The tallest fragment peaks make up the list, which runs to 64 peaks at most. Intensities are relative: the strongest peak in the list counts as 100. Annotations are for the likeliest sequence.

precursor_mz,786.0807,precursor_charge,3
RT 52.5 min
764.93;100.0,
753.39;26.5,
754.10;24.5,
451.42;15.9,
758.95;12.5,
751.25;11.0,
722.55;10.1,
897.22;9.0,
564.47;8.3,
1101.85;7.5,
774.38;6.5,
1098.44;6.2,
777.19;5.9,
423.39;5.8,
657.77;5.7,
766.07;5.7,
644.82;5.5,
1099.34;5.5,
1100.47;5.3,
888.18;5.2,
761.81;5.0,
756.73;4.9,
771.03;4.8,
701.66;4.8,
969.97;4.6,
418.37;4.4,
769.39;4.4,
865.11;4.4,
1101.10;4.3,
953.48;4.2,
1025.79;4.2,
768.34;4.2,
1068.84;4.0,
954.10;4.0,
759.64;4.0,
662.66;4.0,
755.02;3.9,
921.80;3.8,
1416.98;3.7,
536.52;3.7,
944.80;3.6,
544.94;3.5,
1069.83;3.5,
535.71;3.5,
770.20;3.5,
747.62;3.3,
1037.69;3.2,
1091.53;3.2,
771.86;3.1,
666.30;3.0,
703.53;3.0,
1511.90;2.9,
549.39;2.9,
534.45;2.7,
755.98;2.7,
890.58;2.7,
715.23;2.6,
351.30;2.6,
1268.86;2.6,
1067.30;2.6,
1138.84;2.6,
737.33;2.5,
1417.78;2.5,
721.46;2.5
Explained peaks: 451.42: y1 +K[+304.2071]; 564.47: y2 +I; 701.66: y3 +H; 544.94: y7++; 774.38: y11++; 969.97: y14++ +MIM[+15.9949]; 418.37: b1 +[+304.2071]-I; 549.39: b2 +M; 662.66: b3 +I; 1025.79: b6 +M[+15.9949]TD; 1268.86: b8 +QD; 1511.90: b10 +QD; 897.22: b13++ +GSH
Best candidate: [+304.2071]-IMIM[+15.9949]TDQDQDGSHIK[+304.2071] (prob. 0.95)
Formula: C87[13C]14H168N22[15N]4O33S2 | Intensity explained: 17% | Backbone bonds with an ion: 10 of 14 | Observed mass: 2355.220 Da

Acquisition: The sample originates from Homo sapiens. Experimental condition: strain: Ramos; material: cells. The protease used was trypsin. The peptide ions were fragmented by CID. MS2 resolution: low (0.5 m/z tolerance).